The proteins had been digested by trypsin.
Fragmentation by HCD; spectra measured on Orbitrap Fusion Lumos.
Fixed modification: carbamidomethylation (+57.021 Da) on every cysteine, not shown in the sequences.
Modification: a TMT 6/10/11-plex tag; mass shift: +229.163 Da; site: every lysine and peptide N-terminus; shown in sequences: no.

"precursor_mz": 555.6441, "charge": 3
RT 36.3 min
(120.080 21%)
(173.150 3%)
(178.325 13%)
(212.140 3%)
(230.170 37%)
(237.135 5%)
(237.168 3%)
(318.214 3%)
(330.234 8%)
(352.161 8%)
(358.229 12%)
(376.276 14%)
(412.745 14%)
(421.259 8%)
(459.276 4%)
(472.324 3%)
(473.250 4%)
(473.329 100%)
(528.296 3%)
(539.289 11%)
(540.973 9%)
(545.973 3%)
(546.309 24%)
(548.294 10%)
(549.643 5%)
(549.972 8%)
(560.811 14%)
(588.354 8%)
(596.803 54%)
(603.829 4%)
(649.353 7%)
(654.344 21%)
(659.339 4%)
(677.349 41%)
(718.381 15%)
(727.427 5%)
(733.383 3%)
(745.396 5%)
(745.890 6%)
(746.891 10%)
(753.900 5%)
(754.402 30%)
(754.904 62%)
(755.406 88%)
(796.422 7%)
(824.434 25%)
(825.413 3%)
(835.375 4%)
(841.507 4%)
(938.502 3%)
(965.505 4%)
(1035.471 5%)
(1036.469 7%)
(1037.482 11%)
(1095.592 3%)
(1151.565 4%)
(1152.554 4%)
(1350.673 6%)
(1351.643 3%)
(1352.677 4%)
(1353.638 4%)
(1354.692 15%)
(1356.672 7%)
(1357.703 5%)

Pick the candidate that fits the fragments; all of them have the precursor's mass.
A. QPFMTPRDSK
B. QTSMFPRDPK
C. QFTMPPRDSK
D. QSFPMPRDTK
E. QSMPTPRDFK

Answer: B (QTSMFPRDPK). Matches (b and y ions) = 4 for A, 13 for B, 3 for C, 3 for D and 3 for E.

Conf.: near certain, 99%
Peak labels: 376.276 y1; 473.329 y2; 237.168 y2++; 588.354 y3; 841.507 y5; 421.259 y5++; 603.829 y8++; 358.229 b1; 459.276 b2; 546.309 b3; 677.349 b4; 539.289 b7++; 596.803 b8++; 727.427 y4-NH3; 412.745 y5-NH3++; 528.296 b3-H2O; 659.339 b4-H2O; 330.234 a1; 649.353 a4; 549.643 parent-H2O+++; 549.972 parent-NH3+++; 120.080 immonium F; 230.170 whole tag